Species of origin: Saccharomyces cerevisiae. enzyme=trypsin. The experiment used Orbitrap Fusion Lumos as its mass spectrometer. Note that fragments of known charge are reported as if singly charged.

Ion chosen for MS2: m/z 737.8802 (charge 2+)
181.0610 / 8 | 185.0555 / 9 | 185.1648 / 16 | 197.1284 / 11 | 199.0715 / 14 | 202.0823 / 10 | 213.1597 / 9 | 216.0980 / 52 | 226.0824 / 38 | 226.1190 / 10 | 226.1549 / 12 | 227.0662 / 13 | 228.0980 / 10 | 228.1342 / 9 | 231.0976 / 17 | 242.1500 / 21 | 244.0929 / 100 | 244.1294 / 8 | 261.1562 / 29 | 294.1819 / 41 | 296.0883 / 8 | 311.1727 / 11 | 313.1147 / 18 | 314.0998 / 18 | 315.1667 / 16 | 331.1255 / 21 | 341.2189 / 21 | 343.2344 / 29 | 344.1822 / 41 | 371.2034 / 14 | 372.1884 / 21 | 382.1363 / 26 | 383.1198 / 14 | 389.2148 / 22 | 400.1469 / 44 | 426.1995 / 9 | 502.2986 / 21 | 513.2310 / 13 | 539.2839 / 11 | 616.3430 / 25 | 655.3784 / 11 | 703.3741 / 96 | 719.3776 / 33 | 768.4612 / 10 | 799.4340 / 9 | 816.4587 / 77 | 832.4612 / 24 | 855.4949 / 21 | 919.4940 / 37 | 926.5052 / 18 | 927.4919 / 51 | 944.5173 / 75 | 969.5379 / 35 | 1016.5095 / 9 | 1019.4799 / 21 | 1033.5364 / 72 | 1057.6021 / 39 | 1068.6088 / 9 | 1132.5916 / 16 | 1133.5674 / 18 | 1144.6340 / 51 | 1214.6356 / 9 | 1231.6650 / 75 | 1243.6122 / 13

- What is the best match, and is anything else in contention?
  NESSIQLSNLQNK (prob. 99%)

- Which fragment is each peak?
  202.08 internal SN
216.10 a2
226.08 b2-H2O
227.07 b2-NH3
228.13 internal NL
242.15 internal IQ
244.09 b2
244.13 y2-NH3
261.16 y2
313.11 b3-H2O
314.10 b3-NH3
315.17 internal LSN
331.13 b3
371.20 y3-H2O
372.19 y3-NH3
389.21 y3
400.15 b4-H2O
502.30 y4
513.23 b5-H2O
616.34 y5
703.37 y6
799.43 y7-NH3
816.46 y7
926.51 y8-H2O
927.49 y8-NH3
944.52 y8
1057.60 y9
1144.63 y10
1214.64 y11-NH3
1231.67 y11